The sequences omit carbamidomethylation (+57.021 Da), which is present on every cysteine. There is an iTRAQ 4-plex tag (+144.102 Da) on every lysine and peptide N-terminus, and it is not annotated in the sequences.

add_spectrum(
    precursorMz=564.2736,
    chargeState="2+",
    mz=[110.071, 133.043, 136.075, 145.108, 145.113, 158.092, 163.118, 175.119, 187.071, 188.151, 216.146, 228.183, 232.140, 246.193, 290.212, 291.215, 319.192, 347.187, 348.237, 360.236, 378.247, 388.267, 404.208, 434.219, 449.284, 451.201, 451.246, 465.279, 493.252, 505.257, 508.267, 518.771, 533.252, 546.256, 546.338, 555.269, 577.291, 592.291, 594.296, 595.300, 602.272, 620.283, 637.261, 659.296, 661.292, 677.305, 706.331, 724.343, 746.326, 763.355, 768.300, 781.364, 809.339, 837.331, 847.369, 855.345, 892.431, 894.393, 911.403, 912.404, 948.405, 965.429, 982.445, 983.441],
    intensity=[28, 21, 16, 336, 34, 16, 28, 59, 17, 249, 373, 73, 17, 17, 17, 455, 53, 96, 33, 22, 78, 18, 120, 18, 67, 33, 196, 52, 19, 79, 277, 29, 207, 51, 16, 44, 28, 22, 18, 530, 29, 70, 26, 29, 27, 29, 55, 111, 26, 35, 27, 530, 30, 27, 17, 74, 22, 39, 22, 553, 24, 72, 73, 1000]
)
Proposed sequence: AMGESGCK (very high, 99%)
Mass error: -2.5 ppm
Backbone bonds with an ion: 7 of 7
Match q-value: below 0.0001
Protein: Y-linked serine-like protease (Prssly, A0A060GQ68)
Position in protein: 421-428
Species: Mus musculus
Observed mass: 1126.533 Da
Order not shown by the fragments: none
Peak identities: 133.043 = immonium C(cam) | 145.108 = tag ion | 187.071 = internal GE | 188.151 = a1 | 216.146 = b1 | 291.215 = y1 | 319.192 = a2 | 347.187 = b2 | 404.208 = b3 | 434.219 = y2-NH3 | 451.246 = y2 | 505.257 = a4 | 508.267 = y3 | 533.252 = b4 | 555.269 = precursor-H2O^2+ | 577.291 = y4-H2O | 592.291 = a5 | 595.300 = y4 | 602.272 = b5-H2O | 620.283 = b5 | 659.296 = b6-H2O | 677.305 = b6 | 706.331 = y5-H2O | 724.343 = y5 | 763.355 = y6-H2O | 781.364 = y6 | 809.339 = a7 | 837.331 = b7 | 894.393 = y7-H2O | 912.404 = y7

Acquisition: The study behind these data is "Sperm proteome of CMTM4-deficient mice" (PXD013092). organism=Mus musculus. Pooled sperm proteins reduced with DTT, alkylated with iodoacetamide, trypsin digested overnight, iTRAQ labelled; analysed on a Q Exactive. Protease: trypsin. Which instrument? Q Exactive.